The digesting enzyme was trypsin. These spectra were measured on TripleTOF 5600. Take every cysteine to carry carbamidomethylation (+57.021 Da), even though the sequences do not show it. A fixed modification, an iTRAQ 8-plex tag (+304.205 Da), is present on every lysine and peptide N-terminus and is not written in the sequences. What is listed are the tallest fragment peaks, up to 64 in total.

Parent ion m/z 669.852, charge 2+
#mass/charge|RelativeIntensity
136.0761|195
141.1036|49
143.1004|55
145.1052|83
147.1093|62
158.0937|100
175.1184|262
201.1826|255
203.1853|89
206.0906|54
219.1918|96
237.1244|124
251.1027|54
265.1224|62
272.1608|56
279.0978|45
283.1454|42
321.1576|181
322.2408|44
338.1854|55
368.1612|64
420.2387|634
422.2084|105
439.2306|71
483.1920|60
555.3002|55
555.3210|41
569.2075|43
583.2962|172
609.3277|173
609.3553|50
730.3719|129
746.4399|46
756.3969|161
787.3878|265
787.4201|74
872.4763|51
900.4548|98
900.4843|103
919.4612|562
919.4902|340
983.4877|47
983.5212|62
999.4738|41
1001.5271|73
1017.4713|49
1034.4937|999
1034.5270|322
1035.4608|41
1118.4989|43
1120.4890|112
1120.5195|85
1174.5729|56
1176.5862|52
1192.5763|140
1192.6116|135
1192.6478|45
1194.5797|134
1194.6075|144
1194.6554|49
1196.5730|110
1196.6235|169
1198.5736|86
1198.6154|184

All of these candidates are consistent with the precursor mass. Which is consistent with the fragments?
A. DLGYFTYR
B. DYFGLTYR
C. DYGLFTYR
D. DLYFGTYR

Which one? B, DYFGLTYR. Matching b and y ions: 7 for A, 12 for B, 9 for C and 7 for D.

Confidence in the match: 99%
Annotated peaks: 175.1184 y1 +R, 338.1854 y2 +Y, 439.2306 y3 +T, 609.3277 y5 +GL, 756.3969 y6 +F, 919.4612 y7 +Y, 420.2387 b1 +D, 583.2962 b2 +Y, 730.3719 b3 +F, 787.3878 b4 +G, 900.4843 b5 +L, 1001.5271 b6 +T, 158.0937 y1-NH3, 321.1576 y2-NH3, 422.2084 y3-NH3, 983.5212 b6-H2O, 555.3002 a2, 872.4763 a5, 272.1608 int. GLT, 368.1612 int. YFG, 136.0761 Y immonium